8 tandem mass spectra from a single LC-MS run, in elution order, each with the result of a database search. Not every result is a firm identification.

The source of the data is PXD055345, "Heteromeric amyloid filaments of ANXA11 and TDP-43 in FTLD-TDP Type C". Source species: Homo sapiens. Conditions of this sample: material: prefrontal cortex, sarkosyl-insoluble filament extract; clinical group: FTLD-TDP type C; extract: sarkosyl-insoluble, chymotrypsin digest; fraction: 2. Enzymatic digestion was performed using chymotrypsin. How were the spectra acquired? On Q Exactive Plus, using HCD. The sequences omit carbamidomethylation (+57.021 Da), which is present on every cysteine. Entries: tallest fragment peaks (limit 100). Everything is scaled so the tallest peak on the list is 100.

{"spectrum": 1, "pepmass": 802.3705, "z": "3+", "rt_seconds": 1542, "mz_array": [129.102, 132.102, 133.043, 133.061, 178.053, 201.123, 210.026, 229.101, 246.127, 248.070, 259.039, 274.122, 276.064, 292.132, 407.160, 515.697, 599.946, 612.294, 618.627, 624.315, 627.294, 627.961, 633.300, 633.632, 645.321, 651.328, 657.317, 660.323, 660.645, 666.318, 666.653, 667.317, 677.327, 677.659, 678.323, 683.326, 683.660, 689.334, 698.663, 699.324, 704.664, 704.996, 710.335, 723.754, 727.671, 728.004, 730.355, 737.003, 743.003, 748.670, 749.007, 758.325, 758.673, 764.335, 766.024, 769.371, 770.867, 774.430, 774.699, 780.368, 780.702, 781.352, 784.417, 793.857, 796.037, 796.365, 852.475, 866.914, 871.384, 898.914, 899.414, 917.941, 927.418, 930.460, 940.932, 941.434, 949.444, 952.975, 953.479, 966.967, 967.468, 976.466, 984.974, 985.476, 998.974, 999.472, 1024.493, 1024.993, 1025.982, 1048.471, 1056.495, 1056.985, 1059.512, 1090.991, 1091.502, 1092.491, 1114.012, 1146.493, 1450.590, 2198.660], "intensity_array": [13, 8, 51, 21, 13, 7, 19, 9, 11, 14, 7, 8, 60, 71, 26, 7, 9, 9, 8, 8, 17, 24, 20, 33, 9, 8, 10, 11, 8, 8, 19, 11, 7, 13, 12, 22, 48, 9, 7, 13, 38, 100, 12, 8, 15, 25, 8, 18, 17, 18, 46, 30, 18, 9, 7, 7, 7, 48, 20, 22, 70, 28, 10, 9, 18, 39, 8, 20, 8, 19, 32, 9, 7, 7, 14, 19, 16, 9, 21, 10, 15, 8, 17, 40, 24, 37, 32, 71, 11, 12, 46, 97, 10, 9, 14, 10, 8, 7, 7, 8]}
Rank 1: ISHRSTVASCM[+15.9949]HRQETVDCL picked at isotope +2
Match confidence: 0.90
Chemical formula: C95H159N33O34S3
Species: Homo sapiens
Order not shown by the fragments: I1-S2, H3-A8, S9-E15
Marked peaks: 132.102 -> y1, 292.132 -> y2, 407.160 -> y3, 201.123 -> b2, 852.475 -> b8, 898.914 -> b15^2, 949.444 -> b16^2, 998.974 -> b17^2, 1056.495 -> b18^2, 274.122 -> y2-H2O, 940.932 -> b16-NH3^2, 780.368 -> p-CH4SO^3, 796.037 -> p-NH3^3, 133.043 -> imm C(cam), 780.702 -> p-CH4SO^3 M+1, 796.365 -> p-NH3^3 M+1, 899.414 -> b15^2 M+1, 941.434 -> b16-NH3^2 M+1, 999.472 -> b17^2 M+1

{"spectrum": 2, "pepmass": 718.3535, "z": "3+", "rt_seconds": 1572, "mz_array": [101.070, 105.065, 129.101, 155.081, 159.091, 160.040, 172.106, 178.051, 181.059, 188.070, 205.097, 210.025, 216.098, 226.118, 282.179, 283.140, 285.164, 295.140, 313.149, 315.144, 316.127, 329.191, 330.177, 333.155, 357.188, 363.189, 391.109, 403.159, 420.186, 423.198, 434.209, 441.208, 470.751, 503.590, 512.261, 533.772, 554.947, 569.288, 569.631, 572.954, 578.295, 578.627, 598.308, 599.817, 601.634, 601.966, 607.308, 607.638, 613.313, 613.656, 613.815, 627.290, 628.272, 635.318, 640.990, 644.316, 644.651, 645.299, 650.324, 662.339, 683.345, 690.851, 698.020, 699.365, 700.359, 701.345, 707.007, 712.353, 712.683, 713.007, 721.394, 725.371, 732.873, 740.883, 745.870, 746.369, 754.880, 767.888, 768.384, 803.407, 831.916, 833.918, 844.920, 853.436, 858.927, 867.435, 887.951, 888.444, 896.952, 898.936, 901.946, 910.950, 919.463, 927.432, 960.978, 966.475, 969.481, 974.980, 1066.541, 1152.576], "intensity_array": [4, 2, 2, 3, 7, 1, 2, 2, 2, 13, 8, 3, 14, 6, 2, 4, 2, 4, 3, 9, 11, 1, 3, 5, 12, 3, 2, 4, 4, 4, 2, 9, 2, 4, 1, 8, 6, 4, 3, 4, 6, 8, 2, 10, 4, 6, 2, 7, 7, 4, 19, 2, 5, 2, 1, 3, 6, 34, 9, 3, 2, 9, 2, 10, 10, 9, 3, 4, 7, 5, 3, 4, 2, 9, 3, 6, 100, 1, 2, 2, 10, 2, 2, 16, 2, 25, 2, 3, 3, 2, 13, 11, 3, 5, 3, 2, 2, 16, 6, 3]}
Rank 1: RAEPRDSKSQAPGQPGASQW
Match confidence: 0.99
Chemical formula: C90H141N31O31
Species: Homo sapiens
Specificity: one end was not made by the enzyme
Order not shown by the fragments: R1-E3, P4-D6, S7-K8, S9-Q10
Marked peaks: 205.097 -> y1, 333.155 -> y2, 420.186 -> y3, 645.299 -> y6, 927.432 -> y9, 898.936 -> y17^2, 357.188 -> b3, 725.371 -> b6, 363.189 -> b6^2, 470.751 -> b8^2, 578.295 -> b10^2, 613.815 -> b11^2, 662.339 -> b12^2, 690.851 -> b13^2, 754.880 -> b14^2, 803.407 -> b15^2, 831.916 -> b16^2, 867.435 -> b17^2, 910.950 -> b18^2, 974.980 -> b19^2, 315.144 -> y2-H2O, 316.127 -> y2-NH3, 403.159 -> y3-NH3, 627.290 -> y6-H2O, 628.272 -> y6-NH3, 569.288 -> b10-H2O^2, 745.870 -> b14-H2O^2, 746.369 -> b14-NH3^2, 858.927 -> b17-NH3^2, 901.946 -> b18-H2O^2, 966.475 -> b19-NH3^2, 329.191 -> a3, 712.353 -> p-H2O^3, 712.683 -> p-NH3^3, 155.081 -> int(PG), 216.098 -> int(SQ), 226.118 -> int(QP), 283.140 -> int(PGQ), 313.149 -> int(PGAS), 441.208 -> int(PGASQ), 101.070 -> imm Q, 159.091 -> imm W

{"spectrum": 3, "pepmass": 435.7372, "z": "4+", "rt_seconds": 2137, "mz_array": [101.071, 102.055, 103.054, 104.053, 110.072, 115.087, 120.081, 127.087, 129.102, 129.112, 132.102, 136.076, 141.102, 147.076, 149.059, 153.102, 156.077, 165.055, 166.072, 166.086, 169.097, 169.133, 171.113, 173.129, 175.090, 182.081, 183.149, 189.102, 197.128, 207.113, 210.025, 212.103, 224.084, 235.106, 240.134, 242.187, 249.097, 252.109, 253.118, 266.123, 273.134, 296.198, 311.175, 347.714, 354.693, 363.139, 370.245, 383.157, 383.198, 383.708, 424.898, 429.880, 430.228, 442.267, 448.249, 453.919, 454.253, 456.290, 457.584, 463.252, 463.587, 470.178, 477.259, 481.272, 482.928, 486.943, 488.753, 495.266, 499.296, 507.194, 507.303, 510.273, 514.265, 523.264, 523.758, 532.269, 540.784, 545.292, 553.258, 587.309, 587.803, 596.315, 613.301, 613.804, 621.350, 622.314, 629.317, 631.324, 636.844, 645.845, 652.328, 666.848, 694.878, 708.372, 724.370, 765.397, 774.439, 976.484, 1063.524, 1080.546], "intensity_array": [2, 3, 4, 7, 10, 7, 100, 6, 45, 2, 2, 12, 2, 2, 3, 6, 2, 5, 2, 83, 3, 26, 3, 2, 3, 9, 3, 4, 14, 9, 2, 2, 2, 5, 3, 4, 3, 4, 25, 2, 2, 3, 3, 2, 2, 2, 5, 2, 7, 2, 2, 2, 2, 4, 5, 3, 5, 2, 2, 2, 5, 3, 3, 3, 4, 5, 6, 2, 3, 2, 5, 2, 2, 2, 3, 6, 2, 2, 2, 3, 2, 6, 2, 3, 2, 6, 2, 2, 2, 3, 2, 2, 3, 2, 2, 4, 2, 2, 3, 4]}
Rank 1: LKQHNSGPNSKPVVSF picked at isotope +1
Match confidence: 0.98
Chemical formula: C77H123N23O23
Species: Homo sapiens
Order not shown by the fragments: L1-K2, P8-N9
Marked peaks: 166.086 -> y1, 253.118 -> y2, 242.187 -> b2, 370.245 -> b3, 507.303 -> b4, 621.350 -> b5, 311.175 -> b5^2, 708.372 -> b6, 354.693 -> b6^2, 765.397 -> b7, 383.198 -> b7^2, 976.484 -> b9, 488.753 -> b9^2, 1063.524 -> b10, 532.269 -> b10^2, 596.315 -> b11^2, 430.228 -> b12^3, 463.252 -> b13^3, 235.106 -> y2-H2O, 523.264 -> b10-H2O^2, 523.758 -> b10-NH3^2, 587.309 -> b11-H2O^2, 587.803 -> b11-NH3^2, 169.133 -> int(PV-CO), 197.128 -> int(PV), 212.103 -> int(PN), 252.109 -> int(HN), 266.123 -> int(QH), 296.198 -> int(PVV), 101.071 -> imm Q, 110.072 -> imm H, 120.081 -> imm F, 463.587 -> b13^3 M+1

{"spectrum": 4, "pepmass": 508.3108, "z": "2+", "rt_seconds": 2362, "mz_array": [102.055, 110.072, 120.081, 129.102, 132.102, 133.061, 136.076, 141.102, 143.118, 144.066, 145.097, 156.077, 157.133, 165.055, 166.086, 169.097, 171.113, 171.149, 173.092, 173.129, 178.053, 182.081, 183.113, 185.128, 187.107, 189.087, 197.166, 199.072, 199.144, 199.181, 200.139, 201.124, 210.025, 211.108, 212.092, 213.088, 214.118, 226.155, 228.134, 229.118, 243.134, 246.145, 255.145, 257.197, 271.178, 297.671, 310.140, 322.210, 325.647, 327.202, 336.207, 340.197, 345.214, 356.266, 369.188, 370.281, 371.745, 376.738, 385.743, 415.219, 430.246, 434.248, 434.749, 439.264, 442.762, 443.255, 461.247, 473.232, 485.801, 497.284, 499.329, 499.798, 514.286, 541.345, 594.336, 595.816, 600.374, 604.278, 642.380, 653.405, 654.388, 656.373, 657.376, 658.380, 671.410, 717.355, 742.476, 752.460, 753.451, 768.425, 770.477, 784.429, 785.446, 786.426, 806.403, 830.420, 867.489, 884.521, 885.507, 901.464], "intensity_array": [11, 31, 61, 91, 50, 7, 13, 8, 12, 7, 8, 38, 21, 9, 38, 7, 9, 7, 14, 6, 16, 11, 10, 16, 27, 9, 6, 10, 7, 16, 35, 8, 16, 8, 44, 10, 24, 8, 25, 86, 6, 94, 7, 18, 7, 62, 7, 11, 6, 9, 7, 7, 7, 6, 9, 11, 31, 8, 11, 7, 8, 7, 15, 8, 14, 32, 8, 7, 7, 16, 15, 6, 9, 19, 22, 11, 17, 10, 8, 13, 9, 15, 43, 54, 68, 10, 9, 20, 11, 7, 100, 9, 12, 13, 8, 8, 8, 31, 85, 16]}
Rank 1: KKLETAVNL
Match confidence: 0.99
Chemical formula: C45H82N12O14
Species: Homo sapiens
Specificity: one end was not made by the enzyme
Order not shown by the fragments: none
Marked peaks: 132.102 -> y1, 246.145 -> y2, 345.214 -> y3, 257.197 -> b2, 370.281 -> b3, 499.329 -> b4, 600.374 -> b5, 671.410 -> b6, 336.207 -> b6^2, 770.477 -> b7, 385.743 -> b7^2, 884.521 -> b8, 442.762 -> b8^2, 228.134 -> y2-H2O, 229.118 -> y2-NH3, 654.388 -> b6-NH3, 327.202 -> b6-H2O^2, 752.460 -> b7-H2O, 753.451 -> b7-NH3, 376.738 -> b7-H2O^2, 867.489 -> b8-NH3, 434.248 -> b8-NH3^2, 499.798 -> p-NH3^2, 415.219 -> int(LETA), 102.055 -> imm E

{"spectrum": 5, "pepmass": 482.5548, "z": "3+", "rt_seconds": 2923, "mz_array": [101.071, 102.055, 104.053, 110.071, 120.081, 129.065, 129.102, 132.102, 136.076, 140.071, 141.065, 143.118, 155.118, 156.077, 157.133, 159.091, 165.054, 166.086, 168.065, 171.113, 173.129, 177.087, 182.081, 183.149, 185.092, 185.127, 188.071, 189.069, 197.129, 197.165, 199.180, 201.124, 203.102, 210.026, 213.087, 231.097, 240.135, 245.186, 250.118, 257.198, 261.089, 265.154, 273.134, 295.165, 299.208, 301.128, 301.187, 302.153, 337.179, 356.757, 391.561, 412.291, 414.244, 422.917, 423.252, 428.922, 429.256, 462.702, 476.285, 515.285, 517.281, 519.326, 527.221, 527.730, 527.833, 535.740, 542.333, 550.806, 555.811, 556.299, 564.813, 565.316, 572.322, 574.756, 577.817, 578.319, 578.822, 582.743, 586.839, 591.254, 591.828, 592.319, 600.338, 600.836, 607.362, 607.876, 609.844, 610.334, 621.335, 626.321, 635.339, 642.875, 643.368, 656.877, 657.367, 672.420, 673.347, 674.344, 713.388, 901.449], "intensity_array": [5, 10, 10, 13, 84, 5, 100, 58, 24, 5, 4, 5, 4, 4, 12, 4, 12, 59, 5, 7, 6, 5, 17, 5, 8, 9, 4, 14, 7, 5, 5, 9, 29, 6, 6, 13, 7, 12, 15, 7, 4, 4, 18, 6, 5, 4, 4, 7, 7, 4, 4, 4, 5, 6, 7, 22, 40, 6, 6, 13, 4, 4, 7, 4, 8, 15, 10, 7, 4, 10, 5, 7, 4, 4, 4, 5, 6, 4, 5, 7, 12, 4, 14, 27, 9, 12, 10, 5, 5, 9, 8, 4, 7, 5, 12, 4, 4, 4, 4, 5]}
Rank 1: KKMEMEM[+15.9949]EQVF
Match confidence: 0.50
Next best: KKMEM[+15.9949]EMEQVF, 0.45
These differ only in where the modification sits.
Species: Homo sapiens
Marked peaks, taking the likeliest candidate: 166.086 -> y1, 265.154 -> y2, 257.198 -> b2, 129.102 -> b2^2, 517.281 -> b4, 462.702 -> b7^2, 527.221 -> b8^2, 591.254 -> b9^2, 582.743 -> b9-NH3^2, 101.071 -> imm Q, 102.055 -> imm E, 104.053 -> imm M, 120.081 -> imm F

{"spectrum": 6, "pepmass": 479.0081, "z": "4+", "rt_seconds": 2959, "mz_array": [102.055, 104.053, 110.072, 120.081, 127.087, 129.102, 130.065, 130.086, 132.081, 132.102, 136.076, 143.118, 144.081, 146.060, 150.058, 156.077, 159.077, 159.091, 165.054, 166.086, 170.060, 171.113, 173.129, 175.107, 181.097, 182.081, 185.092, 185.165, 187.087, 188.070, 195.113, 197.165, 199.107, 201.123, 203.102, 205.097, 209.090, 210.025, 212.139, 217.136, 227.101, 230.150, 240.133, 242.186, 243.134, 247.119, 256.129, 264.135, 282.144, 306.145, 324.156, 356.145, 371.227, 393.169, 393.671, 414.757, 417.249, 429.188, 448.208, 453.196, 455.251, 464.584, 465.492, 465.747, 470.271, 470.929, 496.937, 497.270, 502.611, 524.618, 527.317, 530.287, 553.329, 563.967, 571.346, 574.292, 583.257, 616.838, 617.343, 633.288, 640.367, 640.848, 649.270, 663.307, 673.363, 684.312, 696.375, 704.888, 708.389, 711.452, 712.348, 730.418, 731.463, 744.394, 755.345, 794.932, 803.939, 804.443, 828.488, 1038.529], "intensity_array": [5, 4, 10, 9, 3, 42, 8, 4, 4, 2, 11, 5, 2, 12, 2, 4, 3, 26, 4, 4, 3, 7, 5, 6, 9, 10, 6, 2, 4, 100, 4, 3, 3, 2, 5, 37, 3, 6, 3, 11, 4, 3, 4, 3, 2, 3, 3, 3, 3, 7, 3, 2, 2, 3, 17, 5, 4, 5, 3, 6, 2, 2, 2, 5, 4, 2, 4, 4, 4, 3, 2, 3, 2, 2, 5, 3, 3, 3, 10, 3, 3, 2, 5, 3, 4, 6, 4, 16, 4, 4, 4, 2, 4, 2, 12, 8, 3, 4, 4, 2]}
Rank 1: KLETVKEKPPEEPTTW picked at isotope +1
Match confidence: 0.99
Chemical formula: C87H138N20O28
Species: Homo sapiens
Order not shown by the fragments: K1-L2, T4-V5, K6-E7, K8-P9, P10-E11
Marked peaks: 205.097 -> y1, 306.145 -> y2, 633.288 -> y5, 242.186 -> b2, 371.227 -> b3, 571.346 -> b5, 828.488 -> b7, 527.317 -> b9^2, 640.367 -> b11^2, 704.888 -> b12^2, 502.611 -> b13^3, 803.939 -> b14^2, 187.087 -> y1-H2O, 455.251 -> b4-NH3, 553.329 -> b5-H2O, 696.375 -> b12-NH3^2, 794.932 -> b14-H2O^2, 324.156 -> int(PPE), 356.145 -> int(PEE), 453.196 -> int(PPEE), 102.055 -> imm E, 159.091 -> imm W, 804.443 -> b14^2 M+1

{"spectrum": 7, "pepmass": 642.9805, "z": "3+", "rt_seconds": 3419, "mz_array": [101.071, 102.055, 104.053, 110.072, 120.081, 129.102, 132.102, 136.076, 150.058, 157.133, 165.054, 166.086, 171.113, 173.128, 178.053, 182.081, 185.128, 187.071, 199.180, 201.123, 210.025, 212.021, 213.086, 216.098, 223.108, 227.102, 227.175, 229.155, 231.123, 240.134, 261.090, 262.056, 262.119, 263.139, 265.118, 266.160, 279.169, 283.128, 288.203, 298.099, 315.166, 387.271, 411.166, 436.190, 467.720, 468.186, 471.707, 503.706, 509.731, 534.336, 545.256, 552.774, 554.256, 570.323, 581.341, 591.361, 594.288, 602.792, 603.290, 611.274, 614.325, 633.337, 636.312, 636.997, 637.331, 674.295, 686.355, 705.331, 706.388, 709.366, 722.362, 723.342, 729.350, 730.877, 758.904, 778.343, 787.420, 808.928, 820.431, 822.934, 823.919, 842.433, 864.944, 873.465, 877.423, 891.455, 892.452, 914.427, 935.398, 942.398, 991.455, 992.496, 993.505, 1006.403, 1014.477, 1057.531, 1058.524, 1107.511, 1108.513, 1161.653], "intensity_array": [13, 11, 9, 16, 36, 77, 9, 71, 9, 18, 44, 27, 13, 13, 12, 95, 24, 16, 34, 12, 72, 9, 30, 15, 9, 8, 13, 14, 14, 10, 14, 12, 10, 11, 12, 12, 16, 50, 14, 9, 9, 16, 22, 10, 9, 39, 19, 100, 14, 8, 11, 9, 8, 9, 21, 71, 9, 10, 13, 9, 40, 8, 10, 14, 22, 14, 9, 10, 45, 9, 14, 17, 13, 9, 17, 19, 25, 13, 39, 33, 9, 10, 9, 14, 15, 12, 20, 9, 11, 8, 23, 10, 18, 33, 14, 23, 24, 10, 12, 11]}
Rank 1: KHTGPN[+0.9840]SPDTANDGFVRL
Match confidence: 0.35
Next best: none of these, 0.65
Marked peaks: 132.102 -> y1, 288.203 -> y2, 387.271 -> y3, 534.336 -> y4, 591.361 -> y5, 706.388 -> y6, 820.431 -> y7, 266.160 -> b2, 636.312 -> b6, 723.342 -> b7, 1107.511 -> b11, 554.256 -> b11^2, 611.274 -> b12^2, 873.465 -> y8-H2O, 594.288 -> y11-NH3^2, 705.331 -> b7-H2O, 509.731 -> b10-H2O^2, 545.256 -> b11-H2O^2, 110.072 -> imm H, 120.081 -> imm F, 1108.513 -> b11 M+1

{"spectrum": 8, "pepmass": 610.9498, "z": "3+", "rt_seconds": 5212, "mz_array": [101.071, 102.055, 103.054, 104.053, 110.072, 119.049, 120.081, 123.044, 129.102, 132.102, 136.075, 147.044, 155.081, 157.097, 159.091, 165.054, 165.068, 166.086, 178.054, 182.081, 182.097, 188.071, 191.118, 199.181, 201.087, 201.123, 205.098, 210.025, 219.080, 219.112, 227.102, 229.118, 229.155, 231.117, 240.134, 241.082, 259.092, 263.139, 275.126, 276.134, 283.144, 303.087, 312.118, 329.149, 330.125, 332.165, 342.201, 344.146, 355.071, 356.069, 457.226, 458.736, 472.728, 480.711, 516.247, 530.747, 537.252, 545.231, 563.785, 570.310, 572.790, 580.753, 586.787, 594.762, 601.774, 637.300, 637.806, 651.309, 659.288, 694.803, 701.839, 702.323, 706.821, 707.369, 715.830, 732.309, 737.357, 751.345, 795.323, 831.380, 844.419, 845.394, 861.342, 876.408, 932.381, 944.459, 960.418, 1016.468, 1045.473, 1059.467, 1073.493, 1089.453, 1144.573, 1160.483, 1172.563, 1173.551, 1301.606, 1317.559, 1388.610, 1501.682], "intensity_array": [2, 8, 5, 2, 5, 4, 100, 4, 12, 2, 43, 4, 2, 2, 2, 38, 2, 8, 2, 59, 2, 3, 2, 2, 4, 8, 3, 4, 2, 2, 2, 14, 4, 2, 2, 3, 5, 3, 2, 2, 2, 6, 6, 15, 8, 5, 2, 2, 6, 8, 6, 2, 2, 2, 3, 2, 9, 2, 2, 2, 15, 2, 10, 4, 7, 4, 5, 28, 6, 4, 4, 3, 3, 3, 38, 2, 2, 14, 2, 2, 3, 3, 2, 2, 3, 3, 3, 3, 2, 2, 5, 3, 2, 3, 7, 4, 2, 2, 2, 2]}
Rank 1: IDIDIHHGDGVEEAFY picked at isotope +1
Match confidence: 0.99
Chemical formula: C82H116N20O28
Order not shown by the fragments: I1-D2, G8-D9
Marked peaks: 182.081 -> y1, 329.149 -> y2, 229.118 -> b2, 342.201 -> b3, 457.226 -> b4, 570.310 -> b5, 707.369 -> b6, 844.419 -> b7, 1016.468 -> b9, 1073.493 -> b10, 537.252 -> b10^2, 1172.563 -> b11, 586.787 -> b11^2, 1301.606 -> b12, 651.309 -> b12^2, 715.830 -> b13^2, 1501.682 -> b14, 751.345 -> b14^2, 706.821 -> b13-H2O^2, 201.123 -> a2, 1144.573 -> a11, 129.102 -> int(GV-CO), 157.097 -> int(GV), 191.118 -> int(AF-CO), 201.087 -> int(EA), 219.112 -> int(AF), 241.082 -> int(EE-H2O), 259.092 -> int(EE), 275.126 -> int(HH), 312.118 -> int(EEA-H2O), 330.125 -> int(EEA), 344.146 -> int(DID), 102.055 -> imm E, 110.072 -> imm H, 120.081 -> imm F, 136.075 -> imm Y